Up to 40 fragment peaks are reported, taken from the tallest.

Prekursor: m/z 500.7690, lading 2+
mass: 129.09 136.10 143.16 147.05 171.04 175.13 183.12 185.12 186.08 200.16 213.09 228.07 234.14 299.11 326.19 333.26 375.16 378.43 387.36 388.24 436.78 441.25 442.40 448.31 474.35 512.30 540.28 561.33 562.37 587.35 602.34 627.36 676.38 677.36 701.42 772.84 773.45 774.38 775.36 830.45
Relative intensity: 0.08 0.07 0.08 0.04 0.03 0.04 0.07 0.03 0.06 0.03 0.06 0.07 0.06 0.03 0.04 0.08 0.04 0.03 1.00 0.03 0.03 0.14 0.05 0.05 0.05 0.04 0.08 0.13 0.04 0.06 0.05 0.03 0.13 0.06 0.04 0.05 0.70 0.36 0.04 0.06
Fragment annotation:
147.05 y1 +K
234.14 y2 +S
333.26 y3 +V
448.31 y4 +D
561.33 y5 +L
676.38 y6 +D
773.45 y7 +P
387.36 y7(2+)
436.78 y8(2+) +V
129.09 b2 +AG
228.07 b3 +V
200.16 a3
562.37 y5+i
677.36 y6+i
774.38 y7+i
Ranked matches: {"AGVPDLDVSK": "99%"}
Formula: C43H73N11O16
Monoisotopic mass: 999.5237 Da
Explained intensity: 69%
Backbone bonds with an ion: 8 of 9
Measured neutral mass: 999.523 Da
Stretches of unproven order: A1-G2

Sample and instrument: Proteins were proteolysed with trypsin. Fragment spectra were generated by HCD and measured on Orbitrap Fusion. Expect fragment mass errors of up to 0.5 m/z.